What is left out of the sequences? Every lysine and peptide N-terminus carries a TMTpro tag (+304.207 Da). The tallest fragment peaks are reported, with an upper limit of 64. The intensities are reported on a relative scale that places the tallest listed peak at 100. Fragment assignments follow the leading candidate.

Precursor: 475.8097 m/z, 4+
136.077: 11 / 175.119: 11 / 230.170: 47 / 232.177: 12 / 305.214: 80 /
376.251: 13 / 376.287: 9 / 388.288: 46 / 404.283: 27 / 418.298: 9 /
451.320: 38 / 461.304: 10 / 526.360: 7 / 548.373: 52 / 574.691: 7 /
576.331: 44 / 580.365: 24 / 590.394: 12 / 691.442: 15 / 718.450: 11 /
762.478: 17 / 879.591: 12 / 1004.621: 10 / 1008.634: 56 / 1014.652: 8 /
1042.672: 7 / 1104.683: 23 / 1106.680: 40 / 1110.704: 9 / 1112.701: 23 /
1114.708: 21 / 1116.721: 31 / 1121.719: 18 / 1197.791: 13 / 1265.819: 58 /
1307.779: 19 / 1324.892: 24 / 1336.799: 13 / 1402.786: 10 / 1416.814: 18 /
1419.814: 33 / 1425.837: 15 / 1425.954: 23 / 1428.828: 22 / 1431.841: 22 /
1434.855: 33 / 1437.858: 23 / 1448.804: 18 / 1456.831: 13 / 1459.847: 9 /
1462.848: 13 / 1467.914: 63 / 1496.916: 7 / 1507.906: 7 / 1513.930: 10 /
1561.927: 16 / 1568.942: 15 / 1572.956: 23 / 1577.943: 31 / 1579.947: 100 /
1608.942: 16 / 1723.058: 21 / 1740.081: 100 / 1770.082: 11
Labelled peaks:
- y1+ +K, 451.320
- y6+, 1324.892
- b1+ +V, 404.283
- b2+ +G, 461.304
- b3+ +D, 576.331
- b4+ +K, 1008.634
- b5+ +I, 1121.719
- y2-NH3+, 590.394
- y3-NH3+, 691.442
- y4-NH3+, 762.478
- b5-NH3+, 1104.683
- a1+, 376.287
- whole tag, 305.214
Proposed peptides:
1) VGDKIATRK (0.99)
Modified residues: only the fixed ones; Elemental formula: C66[13C]21H153N17[15N]6O22; Calculated mass: 1899.2087 Da; Precursor mass error: +0.5 ppm; Explained intensity: 24%; Bonds covered: 6 of 8; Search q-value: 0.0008; Source protein: Transketolase (Tkt, P40142); Protein positions: 311-319; Taxon: Mus musculus; Residues whose order the peaks leave open: A6-R8

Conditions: This one is from Mus musculus. Recorded for this sample: strain: C57BL/6J; genotype: wild type; mixed in run: ages 6, 15, 24 and 30 months. The proteins had been digested by trypsin. Mass spectrometer used: Orbitrap Fusion Lumos.